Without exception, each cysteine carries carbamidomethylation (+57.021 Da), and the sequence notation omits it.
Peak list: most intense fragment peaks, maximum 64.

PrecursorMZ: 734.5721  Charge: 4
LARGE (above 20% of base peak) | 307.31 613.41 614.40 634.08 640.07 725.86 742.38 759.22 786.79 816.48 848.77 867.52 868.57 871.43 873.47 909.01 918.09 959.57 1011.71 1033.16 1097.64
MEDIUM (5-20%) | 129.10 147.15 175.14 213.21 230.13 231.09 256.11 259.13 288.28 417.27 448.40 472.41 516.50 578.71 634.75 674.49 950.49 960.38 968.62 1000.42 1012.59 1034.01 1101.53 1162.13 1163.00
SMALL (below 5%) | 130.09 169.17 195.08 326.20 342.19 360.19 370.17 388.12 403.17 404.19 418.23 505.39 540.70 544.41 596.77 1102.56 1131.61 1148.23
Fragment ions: 175.14 y1 +R; 288.28 y2 +I; 417.27 y3 +E; 259.13 y4++ +V; 613.41 y5 +P; 307.31 y5++; 742.38 y6 +E; 871.43 y7 +E; 1000.42 y8 +E; 1101.53 y9 +T; 950.49 y23+++; 448.40 b7++; 867.52 b14++; 918.09 b15++ +T; 968.62 b16++ +T; 1033.16 b17++ +E; 1097.64 b18++ +E; 1162.13 b19++ +E; 342.19 b3-NH3; 909.01 b15-H2O++; 959.57 b16-H2O++; 418.23 y3 M+1; 614.40 y5 M+1; 1102.56 y9 M+1
Proposed sequence: SDRYHHVNSYDEDDTTEEEPVEIR
Reliability: 99%
Elemental formula: C122H179N35O50
Matched intensity: 45%
Bonds covered: 12 of 23
Protein: Microtubule-associated serine/threonine-protein kinase 1 (Mast1, Q9R1L5)
Location: 681-704
Protein's organism: Mus musculus
Order not shown by the fragments: D2-V7, N8-D14

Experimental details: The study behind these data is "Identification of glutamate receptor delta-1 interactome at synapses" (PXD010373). The sample under study is from Mus musculus. The study maps proteins that bind the glutamate receptor delta-1 (GluD1) at developing synapses, to explain how it organises inhibitory synapses. GluD1 was immunoprecipitated from synaptic membrane fractions of postnatal day 15 mouse brains in three independent replicates, each compared with a control pull-down using total rabbit IgG. Digestion: trypsin. The instrument was Orbitrap Fusion Lumos, and the fragmentation method was HCD. Fragment masses are of low resolution, good to about 0.5 m/z.